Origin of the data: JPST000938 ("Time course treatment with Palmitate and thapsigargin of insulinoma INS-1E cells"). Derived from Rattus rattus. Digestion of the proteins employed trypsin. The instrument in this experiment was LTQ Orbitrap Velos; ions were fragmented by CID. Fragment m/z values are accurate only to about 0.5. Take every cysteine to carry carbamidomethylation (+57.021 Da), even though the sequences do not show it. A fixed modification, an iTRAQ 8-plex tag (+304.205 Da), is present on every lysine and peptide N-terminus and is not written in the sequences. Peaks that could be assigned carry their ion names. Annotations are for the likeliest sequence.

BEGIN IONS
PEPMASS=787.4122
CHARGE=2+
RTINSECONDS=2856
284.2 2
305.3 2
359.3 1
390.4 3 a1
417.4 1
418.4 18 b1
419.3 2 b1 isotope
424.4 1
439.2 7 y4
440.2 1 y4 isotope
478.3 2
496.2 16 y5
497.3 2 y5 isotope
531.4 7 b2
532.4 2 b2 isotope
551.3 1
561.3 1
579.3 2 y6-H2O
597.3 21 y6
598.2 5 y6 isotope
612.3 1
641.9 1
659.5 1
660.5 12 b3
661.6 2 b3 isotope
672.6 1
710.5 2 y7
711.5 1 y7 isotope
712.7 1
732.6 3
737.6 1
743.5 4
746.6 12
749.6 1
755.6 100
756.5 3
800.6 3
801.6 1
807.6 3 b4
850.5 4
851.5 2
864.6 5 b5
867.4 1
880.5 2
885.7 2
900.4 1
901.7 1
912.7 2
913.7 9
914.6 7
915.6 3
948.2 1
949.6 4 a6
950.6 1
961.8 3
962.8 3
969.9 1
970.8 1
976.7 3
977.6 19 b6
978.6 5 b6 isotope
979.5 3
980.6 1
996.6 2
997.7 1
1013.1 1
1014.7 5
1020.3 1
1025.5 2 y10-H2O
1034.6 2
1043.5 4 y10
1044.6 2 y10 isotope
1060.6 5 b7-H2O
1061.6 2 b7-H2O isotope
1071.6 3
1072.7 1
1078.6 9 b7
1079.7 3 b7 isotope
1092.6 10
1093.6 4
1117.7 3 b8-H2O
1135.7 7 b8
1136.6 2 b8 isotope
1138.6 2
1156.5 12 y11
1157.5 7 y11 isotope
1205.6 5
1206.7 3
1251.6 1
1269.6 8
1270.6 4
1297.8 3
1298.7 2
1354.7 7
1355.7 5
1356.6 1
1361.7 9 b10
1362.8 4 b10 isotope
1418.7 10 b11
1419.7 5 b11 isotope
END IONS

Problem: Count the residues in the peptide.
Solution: Residue count: 12.

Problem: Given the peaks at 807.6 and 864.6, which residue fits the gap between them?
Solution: The spacing comes out at 57.0. That corresponds to glycine (G), residue mass 57.0.

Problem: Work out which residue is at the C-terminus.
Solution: Residue: histidine (H).

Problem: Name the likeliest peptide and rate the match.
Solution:
- ILEM(+15.99)GITGPEGH, probability 0.99

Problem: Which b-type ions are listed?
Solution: b1, b2, b3, b4, b5, b6, b7, b8, b10 and b11.

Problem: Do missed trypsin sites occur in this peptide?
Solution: None were missed.

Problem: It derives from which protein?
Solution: Dihydropyrimidinase-related protein 1 (Crmp1, Q62950, Rattus norvegicus), residues 212 to 223.